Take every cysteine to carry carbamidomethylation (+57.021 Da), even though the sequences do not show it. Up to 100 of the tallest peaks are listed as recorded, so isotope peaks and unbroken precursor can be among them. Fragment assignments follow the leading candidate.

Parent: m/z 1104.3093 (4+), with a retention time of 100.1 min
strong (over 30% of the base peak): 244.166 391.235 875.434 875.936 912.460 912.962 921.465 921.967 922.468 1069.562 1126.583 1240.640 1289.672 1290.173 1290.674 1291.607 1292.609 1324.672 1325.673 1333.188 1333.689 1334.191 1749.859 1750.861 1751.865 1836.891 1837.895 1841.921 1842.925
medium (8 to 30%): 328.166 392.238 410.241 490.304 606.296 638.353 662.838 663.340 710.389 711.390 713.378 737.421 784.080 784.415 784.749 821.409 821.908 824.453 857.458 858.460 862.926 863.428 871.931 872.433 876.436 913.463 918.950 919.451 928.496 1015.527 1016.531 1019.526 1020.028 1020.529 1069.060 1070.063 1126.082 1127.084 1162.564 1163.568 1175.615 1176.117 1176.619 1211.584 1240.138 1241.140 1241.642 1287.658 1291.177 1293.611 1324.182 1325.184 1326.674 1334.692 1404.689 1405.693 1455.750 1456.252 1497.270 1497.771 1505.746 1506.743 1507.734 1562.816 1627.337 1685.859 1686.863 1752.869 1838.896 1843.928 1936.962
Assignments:
244.17 y2
391.24 y3
392.24 y3 isotope
410.24 int PVVN
490.30 y4
606.30 b10^2
638.35 int PVVNVE
662.84 b11^2
663.34 b11^2 isotope
710.39 y6
711.39 y6 isotope
784.08 b21^3
784.42 b21^3 isotope
784.75 b21^3 2nd isotope
821.41 b14^2
821.91 b14^2 isotope
857.46 y7
858.46 y7 isotope
862.93 b15-H2O^2
863.43 b15-H2O^2 isotope
871.93 b15^2
872.43 b15^2 isotope
875.43 y15^2
875.94 y15^2 isotope
876.44 y15^2 2nd isotope
912.46 b16-H2O^2
912.96 b16-H2O^2 isotope
913.46 b16-H2O^2 2nd isotope
918.95 y16^2
919.45 y16^2 isotope
921.47 b16^2
921.97 b16^2 isotope
922.47 b16^2 2nd isotope
928.50 y8
1015.53 y9
1016.53 y9 isotope
1019.53 b18^2
1020.03 b18^2 isotope
1020.53 b18^2 2nd isotope
1069.06 b19^2
1069.56 b19^2 isotope
1070.06 b19^2 2nd isotope
1126.08 b20^2
1126.58 b20^2 isotope
1127.08 b20^2 2nd isotope
1162.56 y10
1163.57 y10 isotope
1175.62 b21^2
1176.12 b21^2 isotope
1176.62 b21^2 2nd isotope
1211.58 b10
1240.14 b22^2
1240.64 b22^2 isotope
1241.14 b22^2 2nd isotope
1241.64 b22^2 3rd isotope
1289.67 b23^2
1290.17 b23^2 isotope
1290.67 b23^2 2nd isotope
1291.18 b23^2 3rd isotope
1291.61 y11
1292.61 y11 isotope
1293.61 y11 2nd isotope
1324.18 b24-H2O^2
1324.67 b11
1325.67 b11 isotope
1326.67 b11 2nd isotope
1333.19 b24^2
1333.69 b24^2 isotope
1334.19 b24^2 2nd isotope
1334.69 b24^2 3rd isotope
1404.69 y12
1405.69 y12 isotope
1497.27 y27^2
1497.77 y27^2 isotope
1505.75 y13
1506.74 y13 isotope
1507.73 y13 2nd isotope
1685.86 y15-CH4SO
1686.86 y15-CH4SO isotope
1749.86 y15
1750.86 y15 isotope
1751.87 y15 2nd isotope
1752.87 y15 3rd isotope
1836.89 y16
1837.90 y16 isotope
1838.90 y16 2nd isotope
1841.92 b16
1842.93 b16 isotope
1843.93 b16 2nd isotope
Proposed peptide: SHDELPRTFQIPGYTVPVVNVEVSPFTIEM[+15.9949]SAFGYVFPK
Reliability: 99%
Mods: oxidation on M30 | Chemical formula: C206H305N47O59S | Calculated monoisotopic mass: 4413.2031 Da | Mass error: +1.1 ppm | Explained intensity: 95% | Bonds covered: 24 of 38 | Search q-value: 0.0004 | Measured neutral mass: 4413.208 Da | Residues the ladder does not order: S1-Q10, G13-Y14, P17-V18, P25-F26, G34-Y35, P38-K39

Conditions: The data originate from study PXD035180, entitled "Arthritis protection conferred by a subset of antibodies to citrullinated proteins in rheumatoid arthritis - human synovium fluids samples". The analysed material came from Homo sapiens. Sample conditions: material: synovial fluid, immunoprecipitated; clinical group: rheumatoid arthritis. Digestion protease: trypsin. Fragmentation by HCD; spectra measured on Orbitrap Fusion Lumos.